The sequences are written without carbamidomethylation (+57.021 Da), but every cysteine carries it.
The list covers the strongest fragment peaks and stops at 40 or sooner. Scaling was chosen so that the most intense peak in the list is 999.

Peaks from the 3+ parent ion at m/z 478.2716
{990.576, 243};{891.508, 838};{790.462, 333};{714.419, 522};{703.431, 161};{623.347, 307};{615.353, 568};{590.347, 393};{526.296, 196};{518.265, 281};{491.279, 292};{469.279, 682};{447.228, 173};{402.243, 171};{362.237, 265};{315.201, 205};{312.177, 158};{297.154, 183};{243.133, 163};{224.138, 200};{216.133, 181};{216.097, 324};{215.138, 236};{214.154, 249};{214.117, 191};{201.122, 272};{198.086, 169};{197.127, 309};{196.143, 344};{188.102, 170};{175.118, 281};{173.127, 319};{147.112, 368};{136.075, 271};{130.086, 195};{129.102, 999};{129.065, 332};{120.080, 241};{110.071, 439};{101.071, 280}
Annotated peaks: y1 at 147.11, y3 at 362.24, y4 at 491.28, y5 at 590.35, y6 at 703.43, y7 at 790.46, y8 at 891.51, y9 at 990.58, b2 at 129.07, y1-H2O at 129.10, y1-NH3 at 130.09, a2 at 101.07
Putative peptide: AGVNTVTSLVESKK
Estimated confidence: very high, 99%
Precursor mass error: -0.2 ppm
Explained intensity: 38%
Bonds covered: 9 of 13
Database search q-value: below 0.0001
Observed mass: 1431.793 Da
Residues the ladder does not order: A1-G2, V3-T5, S12-K13

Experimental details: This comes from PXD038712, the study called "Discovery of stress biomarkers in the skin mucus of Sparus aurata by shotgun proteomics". Source organism: Sparus aurata. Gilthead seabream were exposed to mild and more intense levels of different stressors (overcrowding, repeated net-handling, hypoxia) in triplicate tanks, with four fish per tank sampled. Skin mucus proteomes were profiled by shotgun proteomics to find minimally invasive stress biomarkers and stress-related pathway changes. Experimental condition: material: skin mucus; treatment: hypoxia. Proteolysis: trypsin. The mass spectrometer used for acquisition was Q Exactive.